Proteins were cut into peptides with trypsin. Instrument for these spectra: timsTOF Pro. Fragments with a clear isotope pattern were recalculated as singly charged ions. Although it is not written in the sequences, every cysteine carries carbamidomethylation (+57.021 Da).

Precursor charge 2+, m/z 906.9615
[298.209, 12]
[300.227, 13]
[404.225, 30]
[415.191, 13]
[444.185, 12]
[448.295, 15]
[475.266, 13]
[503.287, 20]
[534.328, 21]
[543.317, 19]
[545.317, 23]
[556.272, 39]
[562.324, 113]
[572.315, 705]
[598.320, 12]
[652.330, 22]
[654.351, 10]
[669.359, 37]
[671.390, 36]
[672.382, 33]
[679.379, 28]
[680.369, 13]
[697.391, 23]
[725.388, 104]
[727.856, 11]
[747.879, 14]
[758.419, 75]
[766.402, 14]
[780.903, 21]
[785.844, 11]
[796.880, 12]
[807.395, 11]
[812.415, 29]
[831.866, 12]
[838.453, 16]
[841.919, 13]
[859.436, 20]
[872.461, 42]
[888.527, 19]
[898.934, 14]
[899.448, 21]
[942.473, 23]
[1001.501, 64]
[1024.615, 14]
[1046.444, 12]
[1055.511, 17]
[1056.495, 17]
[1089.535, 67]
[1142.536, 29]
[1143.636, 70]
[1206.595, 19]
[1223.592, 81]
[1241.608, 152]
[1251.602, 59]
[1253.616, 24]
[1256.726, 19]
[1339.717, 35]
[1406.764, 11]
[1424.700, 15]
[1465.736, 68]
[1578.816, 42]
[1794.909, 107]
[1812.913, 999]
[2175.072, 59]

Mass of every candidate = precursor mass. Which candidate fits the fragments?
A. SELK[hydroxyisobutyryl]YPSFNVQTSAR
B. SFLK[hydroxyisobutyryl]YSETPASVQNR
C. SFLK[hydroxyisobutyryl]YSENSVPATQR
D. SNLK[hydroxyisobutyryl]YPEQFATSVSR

C

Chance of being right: 90%
Fragment annotation: parent 1812.913, y5 572.315, b10 1241.608, b4 562.324, b5 725.388, b10-H2O 1223.592, y7 758.419, y12 1465.736, y9 1001.501, y11 1251.602, y13 1578.816, y8 872.461, y6 671.390, y3 404.225, b6 812.415, b9 1142.536, a5 697.391, y13-H2O++ 780.903, a4 534.328, b8 1055.511, y4 475.266, y6-NH3 654.351